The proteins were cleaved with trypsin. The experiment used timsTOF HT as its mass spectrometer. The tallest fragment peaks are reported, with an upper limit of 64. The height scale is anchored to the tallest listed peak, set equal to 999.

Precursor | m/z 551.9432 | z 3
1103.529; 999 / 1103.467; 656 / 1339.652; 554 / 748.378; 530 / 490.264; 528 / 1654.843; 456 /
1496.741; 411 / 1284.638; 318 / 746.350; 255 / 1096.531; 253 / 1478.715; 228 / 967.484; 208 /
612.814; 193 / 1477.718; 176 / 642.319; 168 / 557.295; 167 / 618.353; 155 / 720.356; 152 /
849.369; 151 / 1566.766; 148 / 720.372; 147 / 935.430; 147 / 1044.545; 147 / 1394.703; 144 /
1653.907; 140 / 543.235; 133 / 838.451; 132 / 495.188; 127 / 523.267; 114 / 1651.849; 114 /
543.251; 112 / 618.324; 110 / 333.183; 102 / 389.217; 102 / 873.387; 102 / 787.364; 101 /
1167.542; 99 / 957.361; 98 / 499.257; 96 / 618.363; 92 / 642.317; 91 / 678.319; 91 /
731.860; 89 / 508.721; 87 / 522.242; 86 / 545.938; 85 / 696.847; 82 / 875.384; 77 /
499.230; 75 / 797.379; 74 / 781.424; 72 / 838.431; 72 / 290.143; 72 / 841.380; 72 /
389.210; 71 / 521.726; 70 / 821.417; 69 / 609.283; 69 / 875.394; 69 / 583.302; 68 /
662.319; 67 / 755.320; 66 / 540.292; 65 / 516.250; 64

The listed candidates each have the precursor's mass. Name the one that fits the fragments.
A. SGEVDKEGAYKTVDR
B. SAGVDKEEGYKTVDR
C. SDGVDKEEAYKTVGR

Answer: B
Per candidate, the matched b and y ions number 7 for A, 13 for B and 3 for C.

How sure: very high
Labelled peaks: {"y(2)": 290.143, "y(3)": 389.217, "y(4)": 490.264, "parent-H2O+++": 545.938, "y(10)++": 612.814, "y(5)": 618.353, "y(13)++": 748.378, "y(6)": 781.424, "y(7)-NH3": 821.417, "y(7)": 838.451, "b(9)": 873.387, "y(8)": 967.484, "y(9)": 1096.531, "y(11)": 1339.652, "y(13)-H2O": 1477.718, "y(13)-NH3": 1478.715, "y(14)": 1566.766}